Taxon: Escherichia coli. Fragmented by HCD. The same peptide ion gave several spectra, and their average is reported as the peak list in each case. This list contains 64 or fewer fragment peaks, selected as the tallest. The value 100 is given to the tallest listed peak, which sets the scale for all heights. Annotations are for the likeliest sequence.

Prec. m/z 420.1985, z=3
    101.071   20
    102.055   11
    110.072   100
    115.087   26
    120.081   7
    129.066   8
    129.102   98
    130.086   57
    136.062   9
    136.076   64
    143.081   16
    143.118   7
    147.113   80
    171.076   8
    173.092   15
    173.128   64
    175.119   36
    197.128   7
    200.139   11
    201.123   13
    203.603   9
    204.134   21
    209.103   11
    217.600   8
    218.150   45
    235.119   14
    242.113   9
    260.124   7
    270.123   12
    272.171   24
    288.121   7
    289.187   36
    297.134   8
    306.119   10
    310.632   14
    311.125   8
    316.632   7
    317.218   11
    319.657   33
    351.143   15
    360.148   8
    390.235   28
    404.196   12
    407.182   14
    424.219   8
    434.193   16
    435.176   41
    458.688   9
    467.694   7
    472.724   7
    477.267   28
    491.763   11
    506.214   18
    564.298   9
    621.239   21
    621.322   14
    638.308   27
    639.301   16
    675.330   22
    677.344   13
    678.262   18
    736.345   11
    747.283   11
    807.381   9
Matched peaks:
* 147.113 = y1 +K
* 218.150 = y2 +A
* 289.187 = y3 +A
* 390.235 = y4 +T
* 477.267 = y5 +S
* 564.298 = y6 +S
* 621.322 = y7 +G
* 736.345 = y8 +D
* 807.381 = y9 +A
* 404.196 = y9^2
* 472.724 = y10^2 +H
* 435.176 = b8^2
* 129.102 = y1-18
* 130.086 = y1-17
* 200.139 = y2-18
* 201.123 = y2-17
* 297.134 = b2-18
* 434.193 = b3-18
* 217.600 = b3-18^2
* 506.214 = b4-17
* 621.239 = b5-17
* 310.632 = b5-18^2
* 311.125 = b5-17^2
* 678.262 = b6-17
* 101.071 = a1
* 115.087 = int AA-28
* 143.081 = int AA
* 173.092 = int TA
* 209.103 = int HA
* 242.113 = int STA-18
* 260.124 = int STA
* 110.072 = imm. H
Suggested sequence: QWHADGSSTAAK [confident]
Chemical formula: C53H79N17O19 | Cleavages seen: 10 of 11